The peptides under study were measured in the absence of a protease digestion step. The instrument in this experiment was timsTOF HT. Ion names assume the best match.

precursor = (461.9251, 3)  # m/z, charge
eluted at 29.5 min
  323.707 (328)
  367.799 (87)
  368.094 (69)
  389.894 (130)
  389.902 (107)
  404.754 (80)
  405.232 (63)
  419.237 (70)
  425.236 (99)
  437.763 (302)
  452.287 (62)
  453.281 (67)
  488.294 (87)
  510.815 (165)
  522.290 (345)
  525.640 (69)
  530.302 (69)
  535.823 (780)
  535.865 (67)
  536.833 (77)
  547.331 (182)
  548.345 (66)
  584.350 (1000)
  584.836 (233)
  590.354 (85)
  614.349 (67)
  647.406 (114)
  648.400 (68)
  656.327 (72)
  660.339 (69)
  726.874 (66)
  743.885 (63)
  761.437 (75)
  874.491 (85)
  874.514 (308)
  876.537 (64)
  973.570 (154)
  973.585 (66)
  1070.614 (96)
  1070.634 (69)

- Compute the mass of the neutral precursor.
  M = (m/z − 1.00728) × 3 = 1382.753 Da.

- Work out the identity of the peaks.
  419.237 [y3 +RPF]; 547.331 [y4 +K]; 323.707 [y5++ +V]; 761.437 [y6 +D]; 874.514 [y7 +L]; 437.763 [y7++]; 973.585 [y8 +V]; 1070.634 [y9 +P]; 535.823 [y9++]; 584.350 [y10++ +P]; 389.902 [y10+++]; 530.302 [y4-NH3]; 522.290 [internal PPVLD]

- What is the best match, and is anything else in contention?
  SEPPVLDVKRPF
Conf.: very high